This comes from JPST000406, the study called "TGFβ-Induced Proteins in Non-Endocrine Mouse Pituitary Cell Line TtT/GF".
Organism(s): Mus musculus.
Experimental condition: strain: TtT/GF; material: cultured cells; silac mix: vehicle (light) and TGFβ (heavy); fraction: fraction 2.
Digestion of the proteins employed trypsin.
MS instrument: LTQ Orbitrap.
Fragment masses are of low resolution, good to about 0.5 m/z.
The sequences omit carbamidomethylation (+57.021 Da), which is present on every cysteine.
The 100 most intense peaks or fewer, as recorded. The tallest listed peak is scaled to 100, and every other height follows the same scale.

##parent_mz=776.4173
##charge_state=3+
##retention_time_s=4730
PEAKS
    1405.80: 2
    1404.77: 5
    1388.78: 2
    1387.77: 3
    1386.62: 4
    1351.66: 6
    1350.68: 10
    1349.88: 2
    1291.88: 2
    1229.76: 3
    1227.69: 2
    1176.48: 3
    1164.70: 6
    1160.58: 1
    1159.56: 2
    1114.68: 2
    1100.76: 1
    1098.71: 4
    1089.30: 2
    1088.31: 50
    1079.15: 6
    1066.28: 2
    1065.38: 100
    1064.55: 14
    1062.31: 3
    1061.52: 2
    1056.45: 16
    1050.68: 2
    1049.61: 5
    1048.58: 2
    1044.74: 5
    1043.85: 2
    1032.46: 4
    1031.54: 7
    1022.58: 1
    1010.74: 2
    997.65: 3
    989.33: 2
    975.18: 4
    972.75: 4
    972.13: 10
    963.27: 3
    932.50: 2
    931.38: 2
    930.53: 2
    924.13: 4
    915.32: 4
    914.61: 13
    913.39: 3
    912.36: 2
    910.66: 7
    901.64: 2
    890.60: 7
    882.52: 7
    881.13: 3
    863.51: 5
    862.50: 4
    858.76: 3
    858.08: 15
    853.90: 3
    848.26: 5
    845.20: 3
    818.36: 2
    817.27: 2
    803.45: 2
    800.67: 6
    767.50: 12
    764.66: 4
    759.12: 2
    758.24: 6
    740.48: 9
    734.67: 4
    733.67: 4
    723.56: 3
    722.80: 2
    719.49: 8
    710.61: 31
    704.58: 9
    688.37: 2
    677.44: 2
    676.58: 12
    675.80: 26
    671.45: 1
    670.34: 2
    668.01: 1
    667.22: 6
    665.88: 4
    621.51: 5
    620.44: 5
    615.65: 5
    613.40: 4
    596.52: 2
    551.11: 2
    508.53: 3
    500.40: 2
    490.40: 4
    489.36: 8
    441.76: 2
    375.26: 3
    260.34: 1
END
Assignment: VVWDLDR(+6)PLETDCTLELLK(+6)
How sure: 99%
Theoretical neutral mass: 2326.2281 Da | Error: +0.8 ppm | Protein's organism: Mus musculus | Precursor neutral mass: 2326.230 Da
Ions assigned: 882.52 -> y7+, 997.65 -> y8+, 1098.71 -> y9+, 1227.69 -> y10+, 719.49 -> y12++, 800.67 -> y13++, 858.08 -> y14++, 914.61 -> y15++, 972.13 -> y16++, 1065.38 -> y17++, 500.40 -> b4+, 613.40 -> b5+, 890.60 -> b7+, 1229.76 -> b10+, 665.88 -> b11++, 723.56 -> b12++, 803.45 -> b13++, 853.90 -> b14++, 910.66 -> b15++, 975.18 -> b16++, 1031.54 -> b17++, 1088.31 -> b18++, 704.58 -> y6-H2O+ or y17-H2O+++, 710.61 -> y17+++ or y12-H2O++, 1056.45 -> y17-H2O++ or y17-NH3++